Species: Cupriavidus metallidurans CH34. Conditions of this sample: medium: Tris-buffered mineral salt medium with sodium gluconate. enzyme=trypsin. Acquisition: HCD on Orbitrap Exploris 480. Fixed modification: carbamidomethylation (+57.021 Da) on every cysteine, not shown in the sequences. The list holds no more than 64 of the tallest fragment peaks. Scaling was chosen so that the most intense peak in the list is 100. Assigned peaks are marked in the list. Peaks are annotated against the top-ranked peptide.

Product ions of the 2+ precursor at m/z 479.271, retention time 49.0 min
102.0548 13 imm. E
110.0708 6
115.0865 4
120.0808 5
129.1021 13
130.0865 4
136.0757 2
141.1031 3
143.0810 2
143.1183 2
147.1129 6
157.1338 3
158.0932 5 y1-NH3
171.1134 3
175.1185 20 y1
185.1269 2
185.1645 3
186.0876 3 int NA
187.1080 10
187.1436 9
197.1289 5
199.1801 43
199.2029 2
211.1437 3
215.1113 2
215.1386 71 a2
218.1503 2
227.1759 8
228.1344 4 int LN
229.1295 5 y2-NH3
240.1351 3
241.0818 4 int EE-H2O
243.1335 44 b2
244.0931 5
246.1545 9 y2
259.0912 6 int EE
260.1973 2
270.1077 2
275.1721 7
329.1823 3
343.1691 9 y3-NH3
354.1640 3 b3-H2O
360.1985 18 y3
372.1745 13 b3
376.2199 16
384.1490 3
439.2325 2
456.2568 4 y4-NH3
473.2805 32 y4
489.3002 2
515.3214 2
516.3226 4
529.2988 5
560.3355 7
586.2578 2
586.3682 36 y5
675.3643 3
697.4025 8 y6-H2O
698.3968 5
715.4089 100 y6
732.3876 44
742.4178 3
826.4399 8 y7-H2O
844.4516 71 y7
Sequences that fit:
#1 IEELLNAR | very high, 99%
Elemental formula: C41H72N12O14
Matched intensity: 65%
Bond coverage: 7 of 7
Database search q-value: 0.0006
Protein: Glutathione peroxidase (Rmet_0018, Q1LSH2)
Species: Cupriavidus metallidurans
Observed mass: 956.527 Da
Looks chimeric with: IIGDAITGAK (2+), giving y1 147.1129, y2 218.1503, b2 227.1759, y3 275.1721, y4 376.2199, y5 489.3002, y6 560.3355, y7 675.3643, y8 732.3876